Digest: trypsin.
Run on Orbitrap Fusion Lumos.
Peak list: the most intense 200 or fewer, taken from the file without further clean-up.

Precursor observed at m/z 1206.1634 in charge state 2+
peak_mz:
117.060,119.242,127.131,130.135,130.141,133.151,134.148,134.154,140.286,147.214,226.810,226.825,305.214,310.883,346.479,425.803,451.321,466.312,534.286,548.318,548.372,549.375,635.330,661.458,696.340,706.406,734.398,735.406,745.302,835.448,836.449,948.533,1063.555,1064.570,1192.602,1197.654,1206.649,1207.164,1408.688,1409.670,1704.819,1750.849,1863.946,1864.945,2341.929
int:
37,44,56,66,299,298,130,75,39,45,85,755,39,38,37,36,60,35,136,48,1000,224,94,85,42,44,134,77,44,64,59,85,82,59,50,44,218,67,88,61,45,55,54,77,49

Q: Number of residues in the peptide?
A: The peptide is 17 residues long.

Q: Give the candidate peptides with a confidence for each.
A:
- (tmtpro)-GGDTVTLN(deam)ETDLTQIPK(tmtpro), 0.99

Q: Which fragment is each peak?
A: 451.321 -> y1, 548.372 -> y2, 661.458 -> y3, 534.286 -> b3, 635.330 -> b4, 734.398 -> b5, 835.448 -> b6, 948.533 -> b7, 1063.555 -> b8, 1192.602 -> b9, 1408.688 -> b11, 1750.849 -> b14, 1863.946 -> b15, 706.406 -> a5, 1197.654 -> precursor-NH3 2+, 305.214 -> tag ion, 127.131 -> reporter ion, 130.135 -> reporter ion, 130.141 -> reporter ion, 133.151 -> reporter ion, 134.148 -> reporter ion, 134.154 -> reporter ion, 549.375 -> y2 isotope, 735.406 -> b5 isotope, 836.449 -> b6 isotope, 1864.945 -> b15 isotope

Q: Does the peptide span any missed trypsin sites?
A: No site was missed.

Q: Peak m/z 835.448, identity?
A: The peak at m/z 835.448 is the ion b6, which here means the first 6 residues (GGDTVT), charge 1+.

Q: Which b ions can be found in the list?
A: b3, b4, b5, b6, b7, b8, b9, b11, b14 and b15.